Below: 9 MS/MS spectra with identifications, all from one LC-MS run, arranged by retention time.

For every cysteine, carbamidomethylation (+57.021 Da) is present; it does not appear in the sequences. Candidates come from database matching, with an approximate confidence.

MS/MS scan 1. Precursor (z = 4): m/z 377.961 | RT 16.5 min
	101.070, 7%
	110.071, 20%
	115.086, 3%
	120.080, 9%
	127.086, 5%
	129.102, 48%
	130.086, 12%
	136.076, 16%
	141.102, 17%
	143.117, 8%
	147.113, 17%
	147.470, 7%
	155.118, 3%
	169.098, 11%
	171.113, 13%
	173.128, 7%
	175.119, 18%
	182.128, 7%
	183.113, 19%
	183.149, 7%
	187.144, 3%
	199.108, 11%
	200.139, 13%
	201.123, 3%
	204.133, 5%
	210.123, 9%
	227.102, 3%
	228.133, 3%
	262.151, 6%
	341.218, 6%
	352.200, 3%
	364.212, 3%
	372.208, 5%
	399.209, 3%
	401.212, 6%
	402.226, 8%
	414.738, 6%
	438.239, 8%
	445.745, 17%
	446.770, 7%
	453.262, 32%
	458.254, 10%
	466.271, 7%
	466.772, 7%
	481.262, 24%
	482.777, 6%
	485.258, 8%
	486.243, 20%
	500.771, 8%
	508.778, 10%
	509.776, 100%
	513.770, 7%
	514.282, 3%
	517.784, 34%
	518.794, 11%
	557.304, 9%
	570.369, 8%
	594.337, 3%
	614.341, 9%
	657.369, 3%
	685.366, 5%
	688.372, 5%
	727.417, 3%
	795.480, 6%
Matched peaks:
- 101.070: a1
- 110.071: immonium H
- 175.119: y1
- 200.139: a2
- 210.123: b2-H2O
- 228.133: b2
- 262.151: y2
- 364.212: y6²⁺
- 399.209: y3
- 414.738: y7²⁺
- 458.254: y8²⁺
- 466.271: internal-LKSH
- 486.243: y4
- 508.778: y9²⁺
- 557.304: y10²⁺
- 594.337: b6
- 614.341: y5
- 727.417: y6
Rank 1: QVPAPTSTLKSHSR, 99%
Order not fixed by the main ion series: Q1-V2, P3-A4

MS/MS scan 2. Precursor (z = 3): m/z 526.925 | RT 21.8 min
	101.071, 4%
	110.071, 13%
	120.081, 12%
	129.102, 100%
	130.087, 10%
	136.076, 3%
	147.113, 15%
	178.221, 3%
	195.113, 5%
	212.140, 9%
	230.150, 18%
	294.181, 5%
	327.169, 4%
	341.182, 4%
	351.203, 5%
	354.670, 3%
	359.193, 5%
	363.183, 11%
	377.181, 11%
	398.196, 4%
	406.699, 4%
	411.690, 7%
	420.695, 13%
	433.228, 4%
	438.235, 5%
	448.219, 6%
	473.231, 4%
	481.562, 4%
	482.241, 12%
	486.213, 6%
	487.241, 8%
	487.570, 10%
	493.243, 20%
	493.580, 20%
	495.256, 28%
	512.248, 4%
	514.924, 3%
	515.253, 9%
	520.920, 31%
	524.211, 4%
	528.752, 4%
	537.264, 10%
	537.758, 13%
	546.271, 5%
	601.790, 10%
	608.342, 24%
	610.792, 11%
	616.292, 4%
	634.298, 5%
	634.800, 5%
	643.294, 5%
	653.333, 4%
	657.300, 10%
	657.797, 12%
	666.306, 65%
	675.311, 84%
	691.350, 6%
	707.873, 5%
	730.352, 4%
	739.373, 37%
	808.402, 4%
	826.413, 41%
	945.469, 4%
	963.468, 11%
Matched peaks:
- 101.071: immonium Q
- 110.071: immonium H
- 120.081: immonium F
- 129.102: y1-H2O
- 130.087: y1-NH3
- 147.113: y1
- 212.140: b2-H2O
- 230.150: b2
- 294.181: y2
- 341.182: b3-H2O
- 351.203: y3
- 359.193: b3
- 377.181: b6²⁺
- 411.690: b7-H2O²⁺
- 420.695: b7²⁺
- 438.235: y4
- 473.231: y9-H2O²⁺
- 482.241: y9²⁺
- 486.213: b8²⁺
- 493.243: y13³⁺
- 493.580: y13³⁺ M+1
- 495.256: y5
- 515.253: internal-KEEQ
- 520.920: p-H2O³⁺
- 524.211: internal-EEQH
- 537.264: y10-H2O²⁺
- 537.758: y10-NH3²⁺
- 546.271: y10²⁺
- 601.790: y11-H2O²⁺
- 608.342: y6
- 610.792: y11²⁺
- 616.292: b5
- 634.298: b12-H2O²⁺
- 634.800: b12-H2O²⁺ M+1
- 643.294: b12²⁺
- 666.306: y12-H2O²⁺
- 675.311: y12²⁺
- 730.352: y13-H2O²⁺
- 739.373: y7
- 808.402: y8-H2O
- 826.413: y8
- 945.469: y9-H2O
- 963.468: y9
Rank 1: TKEEQHSMLGSGFK, 99%
Order not fixed by the main ion series: none

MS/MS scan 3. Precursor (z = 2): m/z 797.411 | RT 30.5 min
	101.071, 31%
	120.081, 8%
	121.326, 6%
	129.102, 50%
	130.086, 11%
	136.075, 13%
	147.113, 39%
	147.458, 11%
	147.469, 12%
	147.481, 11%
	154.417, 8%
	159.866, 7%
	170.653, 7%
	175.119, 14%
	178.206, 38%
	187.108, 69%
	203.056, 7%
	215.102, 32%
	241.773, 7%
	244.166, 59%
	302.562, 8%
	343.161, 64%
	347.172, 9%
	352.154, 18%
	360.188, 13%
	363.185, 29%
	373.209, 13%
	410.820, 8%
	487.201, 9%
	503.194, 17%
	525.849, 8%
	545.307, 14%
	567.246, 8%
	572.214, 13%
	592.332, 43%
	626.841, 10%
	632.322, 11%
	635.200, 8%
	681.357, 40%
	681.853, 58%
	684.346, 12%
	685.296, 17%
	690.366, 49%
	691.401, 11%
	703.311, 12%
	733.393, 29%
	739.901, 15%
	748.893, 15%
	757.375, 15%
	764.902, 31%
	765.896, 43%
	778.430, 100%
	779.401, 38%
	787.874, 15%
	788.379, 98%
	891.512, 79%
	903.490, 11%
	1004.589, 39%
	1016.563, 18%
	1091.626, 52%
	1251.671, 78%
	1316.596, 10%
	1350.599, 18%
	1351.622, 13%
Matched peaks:
- 101.071: immonium Q
- 129.102: y1-H2O
- 130.086: y1-NH3
- 147.113: y1
- 187.108: a2
- 215.102: b2
- 343.161: b3
- 363.185: y3
- 503.194: b4
- 572.214: b5-H2O
- 592.332: y5
- 681.357: y12-H2O²⁺
- 681.853: y12-NH3²⁺
- 685.296: b6-H2O
- 690.366: y12²⁺
- 691.401: y6
- 703.311: b6
- 739.901: y13²⁺
- 778.430: y7
- 891.512: y8
- 1004.589: y9
- 1091.626: y10
- 1251.671: y11
Rank 1: DVQCSIISVTKTDK, 99%
Order not fixed by the main ion series: T10-K11, T12-D13

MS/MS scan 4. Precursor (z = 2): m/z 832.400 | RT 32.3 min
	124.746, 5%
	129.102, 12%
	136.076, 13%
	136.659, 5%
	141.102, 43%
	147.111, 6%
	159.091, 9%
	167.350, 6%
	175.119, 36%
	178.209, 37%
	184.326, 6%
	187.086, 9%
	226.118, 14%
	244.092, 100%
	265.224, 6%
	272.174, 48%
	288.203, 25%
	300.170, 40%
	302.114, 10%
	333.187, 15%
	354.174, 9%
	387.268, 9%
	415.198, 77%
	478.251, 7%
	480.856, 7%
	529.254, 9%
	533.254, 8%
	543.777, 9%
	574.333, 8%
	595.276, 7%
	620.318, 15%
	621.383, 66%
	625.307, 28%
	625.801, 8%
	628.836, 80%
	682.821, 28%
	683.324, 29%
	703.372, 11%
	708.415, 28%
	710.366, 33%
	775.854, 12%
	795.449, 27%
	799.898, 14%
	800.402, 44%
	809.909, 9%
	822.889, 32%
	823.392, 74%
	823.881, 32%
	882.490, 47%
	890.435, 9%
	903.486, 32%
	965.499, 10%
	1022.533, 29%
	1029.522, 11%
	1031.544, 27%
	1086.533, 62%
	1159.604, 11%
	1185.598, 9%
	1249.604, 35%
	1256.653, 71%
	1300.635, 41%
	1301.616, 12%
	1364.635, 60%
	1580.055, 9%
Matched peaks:
- 136.076: immonium Y
- 159.091: immonium W
- 175.119: y1
- 272.174: a2
- 288.203: y2
- 300.170: b2
- 302.114: internal-WD
- 387.268: y3
- 415.198: b3
- 543.777: y10²⁺
- 621.383: y5
- 625.307: y11²⁺
- 625.801: y11²⁺ M+1
- 682.821: y12²⁺
- 683.324: y12²⁺ M+1
- 708.415: y6
- 775.854: y13²⁺
- 795.449: y7
- 800.402: p-CH4SO²⁺
- 823.392: p-H2O²⁺
- 823.881: p-NH3²⁺
- 882.490: y8
- 1022.533: y10-CH4SO
- 1029.522: y9
- 1086.533: y10
- 1185.598: y11-CH4SO
- 1249.604: y11
- 1300.635: y12-CH4SO
- 1364.635: y12
Rank 1: LWDYGM(ox)SSSPHVLR, 99%
Order not fixed by the main ion series: P10-H11
Probably mixed in: DQYPQQSLEQIGTR (2+, m/z 831.91): b2 244.092, y3 333.187, y5 574.333, y6 703.372, y8 903.486, y9 1031.544, y10 1159.604, y11 1256.653

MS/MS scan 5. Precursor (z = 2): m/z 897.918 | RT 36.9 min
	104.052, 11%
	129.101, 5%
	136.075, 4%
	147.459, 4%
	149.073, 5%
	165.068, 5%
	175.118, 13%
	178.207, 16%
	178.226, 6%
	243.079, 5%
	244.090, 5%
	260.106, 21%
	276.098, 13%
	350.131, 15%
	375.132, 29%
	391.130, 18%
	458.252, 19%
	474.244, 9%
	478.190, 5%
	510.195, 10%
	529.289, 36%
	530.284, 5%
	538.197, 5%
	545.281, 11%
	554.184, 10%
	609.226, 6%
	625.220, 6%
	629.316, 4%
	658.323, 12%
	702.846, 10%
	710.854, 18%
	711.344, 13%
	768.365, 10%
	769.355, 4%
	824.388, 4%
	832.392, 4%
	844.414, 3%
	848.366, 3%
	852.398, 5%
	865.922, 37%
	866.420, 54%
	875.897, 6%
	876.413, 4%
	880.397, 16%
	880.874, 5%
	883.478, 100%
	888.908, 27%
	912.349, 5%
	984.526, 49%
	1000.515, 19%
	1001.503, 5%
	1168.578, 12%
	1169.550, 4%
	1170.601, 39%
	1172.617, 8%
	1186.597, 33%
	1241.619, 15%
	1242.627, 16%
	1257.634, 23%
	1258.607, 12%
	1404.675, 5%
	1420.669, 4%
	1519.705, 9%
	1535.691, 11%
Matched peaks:
- 104.052: immonium M
- 136.075: immonium Y
- 175.118: y1
- 243.079: b2-NH3
- 244.090: internal-QD
- 260.106: b2
- 350.131: internal-DYA
- 375.132: b3
- 458.252: y3
- 478.190: internal-QDYA
- 510.195: a4
- 529.289: y4
- 530.284: y4 M+1
- 538.197: b4
- 609.226: b5
- 629.316: y10²⁺
- 658.323: y5
- 710.854: y11²⁺
- 711.344: y11²⁺ M+1
- 768.365: y12²⁺
- 832.392: y13²⁺
- 883.478: y7
- 888.908: p-H2O²⁺
- 912.349: b7
- 984.526: y8
- 1168.578: y9-H2O
- 1169.550: y9-NH3
- 1186.597: y9
- 1257.634: y10
- 1420.669: y11
Rank 1: MQDYAW(ox)TPKEAPWR, 90%; alternatively M(ox)QDYAWTPKEAPWR, 10%
Order not fixed by the main ion series: P8-K9, P12-W13

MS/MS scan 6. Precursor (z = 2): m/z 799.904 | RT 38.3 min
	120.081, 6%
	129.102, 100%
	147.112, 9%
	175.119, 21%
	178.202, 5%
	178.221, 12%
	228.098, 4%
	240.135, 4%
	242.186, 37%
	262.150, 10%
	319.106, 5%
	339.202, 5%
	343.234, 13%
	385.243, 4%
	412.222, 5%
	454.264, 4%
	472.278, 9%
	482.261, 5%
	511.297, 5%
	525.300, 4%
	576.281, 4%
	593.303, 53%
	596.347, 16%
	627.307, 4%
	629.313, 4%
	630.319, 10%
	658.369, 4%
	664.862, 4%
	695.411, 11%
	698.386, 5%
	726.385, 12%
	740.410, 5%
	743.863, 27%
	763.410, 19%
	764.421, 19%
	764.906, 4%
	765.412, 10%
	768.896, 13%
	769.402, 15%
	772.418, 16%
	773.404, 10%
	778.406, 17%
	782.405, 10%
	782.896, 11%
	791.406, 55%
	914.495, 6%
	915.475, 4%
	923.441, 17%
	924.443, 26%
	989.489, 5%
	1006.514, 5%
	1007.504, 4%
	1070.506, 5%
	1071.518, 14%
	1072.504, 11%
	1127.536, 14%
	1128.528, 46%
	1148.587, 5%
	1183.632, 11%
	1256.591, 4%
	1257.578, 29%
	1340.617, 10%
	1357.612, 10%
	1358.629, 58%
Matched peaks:
- 120.081: immonium F
- 175.119: y1
- 242.186: b2
- 262.150: y2
- 343.234: b3
- 454.264: b4-H2O
- 472.278: b4
- 511.297: b5-H2O
- 576.281: y5-NH3
- 593.303: y5
- 658.369: b6-H2O
- 763.410: y7
- 791.406: p-NH3²⁺
- 923.441: y8
- 989.489: b9-NH3
- 1006.514: b9
- 1007.504: b9 M+1
- 1070.506: y9
- 1127.536: y10
- 1256.591: y11
- 1340.617: y12-NH3
- 1357.612: y12
Rank 1: LKTEGFCGLPSFSR, 99%
Order not fixed by the main ion series: L1-K2, G8-L9, P10-F12

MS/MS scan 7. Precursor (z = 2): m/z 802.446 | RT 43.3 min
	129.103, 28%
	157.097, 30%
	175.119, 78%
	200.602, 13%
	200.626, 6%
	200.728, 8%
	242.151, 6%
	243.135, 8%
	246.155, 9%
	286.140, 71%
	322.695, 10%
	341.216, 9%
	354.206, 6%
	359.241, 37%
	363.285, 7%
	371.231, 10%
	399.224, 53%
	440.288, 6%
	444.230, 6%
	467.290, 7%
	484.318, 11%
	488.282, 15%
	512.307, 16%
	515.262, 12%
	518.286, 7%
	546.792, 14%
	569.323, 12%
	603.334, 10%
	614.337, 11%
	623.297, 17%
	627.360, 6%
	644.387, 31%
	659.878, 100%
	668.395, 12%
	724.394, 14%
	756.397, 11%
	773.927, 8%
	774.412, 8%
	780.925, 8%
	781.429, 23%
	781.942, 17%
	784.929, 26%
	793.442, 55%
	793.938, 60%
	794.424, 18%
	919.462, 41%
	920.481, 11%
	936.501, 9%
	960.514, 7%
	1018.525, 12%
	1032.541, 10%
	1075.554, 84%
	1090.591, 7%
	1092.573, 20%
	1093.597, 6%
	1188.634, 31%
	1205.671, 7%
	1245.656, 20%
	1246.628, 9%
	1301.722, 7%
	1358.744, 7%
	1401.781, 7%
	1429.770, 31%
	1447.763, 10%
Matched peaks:
- 129.103: a2
- 157.097: b2
- 175.119: y1
- 243.135: internal-EL
- 246.155: y2
- 286.140: b3
- 359.241: y3
- 371.231: a4
- 399.224: b4
- 484.318: a5
- 488.282: y4
- 512.307: b5
- 518.286: y8²⁺
- 546.792: y9²⁺
- 569.323: b6
- 603.334: y10²⁺
- 614.337: b11-H2O²⁺
- 627.360: y5-NH3
- 644.387: y5
- 659.878: y11²⁺
- 668.395: b7
- 724.394: y12²⁺
- 756.397: y6-NH3
- 773.927: y13²⁺
- 793.442: p-H2O²⁺
- 793.938: p-NH3²⁺
- 919.462: y7-NH3
- 936.501: y7
- 960.514: b9
- 1018.525: y8-NH3
- 1075.554: y9-NH3
- 1092.573: y9
- 1188.634: y10-NH3
- 1205.671: y10
- 1245.656: b11
- 1301.722: y11-NH3
- 1358.744: b12
- 1401.781: a13
- 1429.770: b13
- 1447.763: y12
Rank 1: GVELLGVYERELAR, 99%
Order not fixed by the main ion series: Y8-E9

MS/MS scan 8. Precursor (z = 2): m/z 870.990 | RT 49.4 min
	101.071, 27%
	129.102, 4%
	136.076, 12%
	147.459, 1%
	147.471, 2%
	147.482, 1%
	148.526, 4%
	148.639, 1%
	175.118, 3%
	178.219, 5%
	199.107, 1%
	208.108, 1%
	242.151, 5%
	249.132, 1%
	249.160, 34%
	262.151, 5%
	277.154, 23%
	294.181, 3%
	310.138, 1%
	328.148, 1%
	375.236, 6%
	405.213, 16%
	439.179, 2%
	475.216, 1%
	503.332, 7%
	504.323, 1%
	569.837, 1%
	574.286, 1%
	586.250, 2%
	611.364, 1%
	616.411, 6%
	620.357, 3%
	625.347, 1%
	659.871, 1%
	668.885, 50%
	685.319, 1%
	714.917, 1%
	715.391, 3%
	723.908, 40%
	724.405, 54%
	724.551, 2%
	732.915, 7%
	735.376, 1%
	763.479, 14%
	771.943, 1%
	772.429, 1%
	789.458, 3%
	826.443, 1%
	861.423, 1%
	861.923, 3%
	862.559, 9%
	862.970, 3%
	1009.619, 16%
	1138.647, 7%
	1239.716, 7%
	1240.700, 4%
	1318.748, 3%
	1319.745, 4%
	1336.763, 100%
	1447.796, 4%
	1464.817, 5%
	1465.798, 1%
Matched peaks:
- 101.071: immonium Q
- 136.076: immonium Y
- 175.118: y1
- 199.107: internal-PT
- 242.151: internal-LQ
- 249.160: a2
- 262.151: y2
- 277.154: b2
- 310.138: internal-PTE-H2O
- 328.148: internal-PTE
- 375.236: y3
- 405.213: b3
- 475.216: internal-PTEF
- 503.332: y4
- 569.837: y9²⁺
- 574.286: internal-PTEFV
- 611.364: y10-H2O²⁺
- 616.411: y5
- 620.357: y10²⁺
- 659.871: y11-H2O²⁺
- 668.885: y11²⁺
- 723.908: y12-H2O²⁺
- 724.405: y12-NH3²⁺
- 732.915: y12²⁺
- 763.479: y6
- 789.458: y13²⁺
- 861.423: b7-H2O
- 862.559: y7
- 1009.619: y8
- 1138.647: y9
- 1239.716: y10
- 1240.700: y10 M+1
- 1318.748: y11-H2O
- 1319.745: y11-NH3
- 1336.763: y11
- 1447.796: y12-NH3
- 1464.817: y12
- 1465.798: y12 M+1
Rank 1: YLQPTEFVFLKISR, 99%
Order not fixed by the main ion series: none

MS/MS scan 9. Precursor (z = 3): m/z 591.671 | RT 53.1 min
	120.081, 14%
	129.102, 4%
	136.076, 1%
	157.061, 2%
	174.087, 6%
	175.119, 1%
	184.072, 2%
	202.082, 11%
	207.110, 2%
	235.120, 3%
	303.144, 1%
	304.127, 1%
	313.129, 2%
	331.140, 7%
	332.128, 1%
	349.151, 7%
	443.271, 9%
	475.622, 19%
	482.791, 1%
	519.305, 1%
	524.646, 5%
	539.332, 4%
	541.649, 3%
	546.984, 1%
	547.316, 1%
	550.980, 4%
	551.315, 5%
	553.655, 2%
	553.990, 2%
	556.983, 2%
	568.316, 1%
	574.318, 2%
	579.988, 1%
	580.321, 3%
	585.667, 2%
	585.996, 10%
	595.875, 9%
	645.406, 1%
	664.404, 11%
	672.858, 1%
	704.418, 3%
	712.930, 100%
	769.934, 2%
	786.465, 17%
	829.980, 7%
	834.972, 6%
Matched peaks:
- 120.081: immonium F
- 136.076: immonium Y
- 174.087: a2
- 175.119: y1
- 184.072: b2-H2O
- 202.082: b2
- 235.120: internal-PH
- 331.140: b3-H2O
- 332.128: b3-NH3
- 349.151: b3
- 475.622: y11³⁺
- 482.791: y7²⁺
- 524.646: y12³⁺
- 539.332: y8²⁺
- 553.655: y13³⁺
- 553.990: y13³⁺ M+1
- 585.667: p-H2O³⁺
- 585.996: p-NH3³⁺
- 595.875: y9²⁺
- 645.406: y5
- 664.404: y10²⁺
- 704.418: y11-NH3²⁺
- 712.930: y11²⁺
- 786.465: y12²⁺
- 829.980: y13²⁺
Rank 1: NSFPHLLYRLLFPR, 99%
Order not fixed by the main ion series: Y8-R9, L10-P13

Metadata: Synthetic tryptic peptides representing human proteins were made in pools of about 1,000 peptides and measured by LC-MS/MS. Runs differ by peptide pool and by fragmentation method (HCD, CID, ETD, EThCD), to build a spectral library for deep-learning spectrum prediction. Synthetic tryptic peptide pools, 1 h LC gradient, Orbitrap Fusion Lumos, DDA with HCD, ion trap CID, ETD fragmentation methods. Conditions of this sample: run type: standard; material: synthetic tryptic peptide pool. Fragmentation = HCD. Origin: chemical peptide synthesis.